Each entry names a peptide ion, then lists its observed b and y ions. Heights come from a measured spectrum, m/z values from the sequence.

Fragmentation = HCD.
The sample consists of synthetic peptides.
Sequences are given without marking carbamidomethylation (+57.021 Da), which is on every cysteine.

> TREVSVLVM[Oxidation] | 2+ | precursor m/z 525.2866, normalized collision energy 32
166.053 1.00 (y(1))
258.156 0.01 (b(2))
265.122 0.40 (y(2))
378.206 0.03 (y(3))
387.199 0.01 (b(3))
486.267 0.03 (b(4))
573.299 0.08 (b(5))
672.367 0.46 (b(6))
785.452 0.88 (b(7))
884.520 0.41 (b(8))

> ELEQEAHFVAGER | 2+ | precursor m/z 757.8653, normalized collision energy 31
175.119 0.24 (y(1))
243.134 0.32 (b(2))
304.162 0.04 (y(2))
361.183 0.26 (y(3))
372.177 0.14 (b(3))
408.212 0.16 (y(7)^2)
432.220 0.55 (y(4))
443.730 0.09 (y(8)^2)
500.235 0.08 (b(4))
508.251 0.06 (y(9)^2)
531.289 0.46 (y(5))
572.281 0.21 (y(10)^2)
629.278 0.11 (b(5))
636.802 0.45 (y(11)^2)
678.357 0.87 (y(6))
693.344 0.21 (y(12)^2)
700.315 0.06 (b(6))
815.416 1.00 (y(7))
837.374 0.16 (b(7))
886.453 0.85 (y(8))
984.442 0.12 (b(8))
1015.496 0.56 (y(9))
1083.510 0.09 (b(9))
1143.554 0.35 (y(10))
1154.548 0.06 (b(10))
1211.569 0.01 (b(11))
1272.597 0.25 (y(11))
1340.612 0.03 (b(12))

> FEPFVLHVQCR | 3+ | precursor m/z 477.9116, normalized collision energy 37
175.119 0.14 (y(1))
277.118 0.18 (b(2))
335.150 0.12 (y(2))
350.171 0.66 (y(5)^2)
406.713 0.24 (y(6)^2)
456.248 0.12 (y(7)^2)
463.208 0.49 (y(3))
529.782 0.20 (y(8)^2)
562.277 0.83 (y(4))
578.308 0.08 (y(9)^2)
699.336 1.00 (y(5))
812.420 0.78 (y(6))
911.488 0.37 (y(7))
1058.556 0.15 (y(8))

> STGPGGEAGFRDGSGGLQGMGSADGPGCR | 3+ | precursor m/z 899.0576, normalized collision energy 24
175.119 0.05 (y(1))
189.087 0.11 (b(2))
335.150 0.01 (y(2))
343.161 0.01 (b(4))
392.171 0.01 (y(3))
400.183 0.04 (b(5))
438.685 0.02 (y(9)^2)
457.204 0.02 (b(6))
489.224 0.12 (y(4))
504.205 0.04 (y(10)^2)
532.716 0.05 (y(11)^2)
546.245 0.73 (y(5))
586.247 0.08 (b(7))
596.745 0.15 (y(12)^2)
653.287 0.05 (y(13)^2)
657.284 0.07 (b(8))
661.272 0.31 (y(6))
681.798 0.05 (y(14)^2)
695.803 0.07 (b(16)^2)
710.309 0.01 (y(15)^2)
714.305 0.02 (b(9))
732.309 0.24 (y(7))
752.345 0.14 (b(17)^2)
782.336 0.04 (y(17)^2)
816.374 0.33 (b(18)^2)
819.341 0.27 (y(8))
839.849 0.02 (y(18)^2)
844.885 0.24 (b(19)^2)
861.374 0.05 (b(10))
876.363 1.00 (y(9))
910.405 0.11 (b(20)^2)
917.900 0.14 (y(19)^2)
938.916 0.06 (b(21)^2)
982.432 0.06 (b(22)^2)
991.434 0.07 (y(20)^2)
1007.403 0.21 (y(10))
1017.475 0.04 (b(11))
1017.950 0.01 (b(23)^2)
1019.945 0.35 (y(21)^2)
1055.463 0.49 (y(22)^2)
1064.425 0.83 (y(11))
1075.464 0.10 (b(24)^2)
1119.984 0.15 (y(23)^2)
1132.502 0.05 (b(12))
1148.495 0.24 (y(24)^2)
1177.006 0.12 (y(25)^2)
1189.523 0.02 (b(13))
1192.483 0.20 (y(12))
1225.532 0.21 (y(26)^2)
1254.043 0.29 (y(27)^2)
1276.555 0.05 (b(14))
1305.567 0.04 (y(13))
1333.577 0.04 (b(15))
1390.598 0.06 (b(16))
1503.682 0.13 (b(17))
1563.664 0.02 (y(17))
1631.741 0.05 (b(18))

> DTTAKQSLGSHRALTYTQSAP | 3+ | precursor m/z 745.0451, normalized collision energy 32
116.071 1.00 (y(1))
187.108 0.20 (y(2))
217.082 0.05 (b(2))
274.140 0.01 (y(3))
318.130 0.03 (b(3))
389.167 0.04 (b(4))
641.829 0.05 (b(12)^2)
645.320 0.07 (b(6))
677.347 0.37 (b(13)^2)
732.352 0.05 (b(7))
733.889 0.17 (b(14)^2)
784.413 0.20 (b(15)^2)
845.436 0.02 (b(8))
865.945 0.27 (b(16)^2)
902.458 0.06 (b(9))
916.469 0.22 (b(17)^2)
980.498 0.10 (b(18)^2)
1024.014 0.07 (b(19)^2)
1059.551 0.07 (y(20)^2)

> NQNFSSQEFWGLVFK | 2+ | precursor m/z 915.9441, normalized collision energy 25
147.113 0.08 (y(1))
243.109 0.75 (b(2))
294.181 0.39 (y(2))
357.152 0.31 (b(3))
393.250 0.28 (y(3))
504.220 0.38 (b(4))
506.334 0.07 (y(4))
563.355 0.39 (y(5))
591.252 0.08 (b(5))
678.284 0.02 (b(6))
737.872 0.01 (y(12)^2)
749.434 0.32 (y(6))
794.893 0.05 (y(13)^2)
806.343 0.01 (b(7))
858.923 0.05 (y(14)^2)
896.503 0.26 (y(7))
935.385 0.07 (b(8))
1025.546 0.28 (y(8))
1082.454 0.04 (b(9))
1153.604 0.22 (y(9))
1240.636 0.40 (y(10))
1268.533 0.06 (b(10))
1325.555 0.01 (b(11))
1327.668 1.00 (y(11))
1438.639 0.06 (b(12))
1474.737 0.43 (y(12))
1537.707 0.07 (b(13))
1588.779 0.68 (y(13))
1684.775 0.02 (b(14))

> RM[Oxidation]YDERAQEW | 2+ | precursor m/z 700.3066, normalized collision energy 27
205.097 0.07 (y(1))
304.144 0.03 (b(2))
334.140 0.02 (y(2))
434.193 0.08 (b(6)^2)
533.740 0.05 (b(8)^2)
582.234 0.63 (b(4))
598.262 0.38 (b(9)^2)
689.337 0.09 (y(5))
711.277 0.08 (b(5))
818.379 1.00 (y(6))
933.406 0.02 (y(7))
1096.469 0.04 (y(8))
1243.505 0.04 (y(9))

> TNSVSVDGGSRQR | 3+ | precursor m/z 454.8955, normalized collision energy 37
175.119 0.10 (y(1))
216.098 0.19 (b(2))
303.130 0.05 (b(3))
303.178 0.04 (y(2))
330.680 1.00 (y(6)^2)
388.194 0.20 (y(7)^2)
437.728 0.11 (y(8)^2)
481.244 0.74 (y(9)^2)
530.778 0.17 (y(10)^2)
574.294 0.37 (y(11)^2)
631.316 0.07 (y(12)^2)
660.354 0.07 (y(6))
760.347 0.01 (b(8))
775.381 0.05 (y(7))
874.449 0.01 (y(8))
961.481 0.02 (y(9))

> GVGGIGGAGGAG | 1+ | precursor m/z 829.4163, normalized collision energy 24
204.098 0.01 (y(3))
261.119 0.05 (y(4))
271.140 0.04 (b(4))
332.156 0.05 (y(5))
384.224 0.11 (b(5))
389.178 0.25 (y(6))
441.246 0.08 (b(6))
446.199 1.00 (y(7))
498.267 0.13 (b(7))
559.283 0.17 (y(8))
569.304 0.45 (b(8))
616.305 0.17 (y(9))
626.326 0.22 (b(9))
673.326 0.76 (y(10))
683.347 0.27 (b(10))
754.384 0.68 (b(11))
772.395 0.02 (y(11))

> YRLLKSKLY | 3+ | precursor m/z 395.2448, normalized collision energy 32
182.081 0.60 (y(1))
217.132 0.09 (b(3)^2)
295.165 0.18 (y(2))
319.697 0.03 (y(5)^2)
320.172 1.00 (b(2))
381.237 0.04 (b(6)^2)
423.260 0.13 (y(3))
433.256 0.73 (b(3))
445.285 0.50 (b(7)^2)
501.827 0.17 (b(8)^2)
510.292 0.26 (y(4))
510.832 0.25 (y(8)^2)
546.340 0.50 (b(4))
638.387 0.21 (y(5))
674.435 0.44 (b(5))
761.467 0.15 (b(6))
889.562 0.07 (b(7))

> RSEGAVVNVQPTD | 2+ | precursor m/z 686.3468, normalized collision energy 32
235.092 0.19 (y(2))
332.145 0.98 (y(3))
350.193 0.05 (b(7)^2)
373.183 0.02 (b(3))
407.214 0.06 (b(8)^2)
456.749 0.05 (b(9)^2)
460.204 0.04 (y(4))
501.242 0.04 (b(5))
569.304 0.01 (b(11)^2)
600.310 0.16 (b(6))
699.378 0.14 (b(7))
813.421 0.24 (b(8))
912.490 0.18 (b(9))
1040.548 1.00 (b(10))

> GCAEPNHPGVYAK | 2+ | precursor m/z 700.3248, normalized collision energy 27
147.113 0.06 (y(1))
218.059 0.22 (b(2))
218.150 0.10 (y(2))
289.096 0.30 (b(3))
381.213 0.10 (y(3))
418.139 0.20 (b(4))
491.759 0.30 (y(9)^2)
556.280 0.06 (y(10)^2)
591.799 0.14 (y(11)^2)
627.272 0.02 (b(12)^2)
634.356 0.36 (y(6))
671.814 0.07 (y(12)^2)
766.294 0.16 (b(7))
771.415 0.08 (y(7))
885.458 0.04 (y(8))
982.510 1.00 (y(9))
1019.436 0.09 (b(10))
1111.553 0.11 (y(10))
1182.590 0.17 (y(11))
1253.537 0.12 (b(12))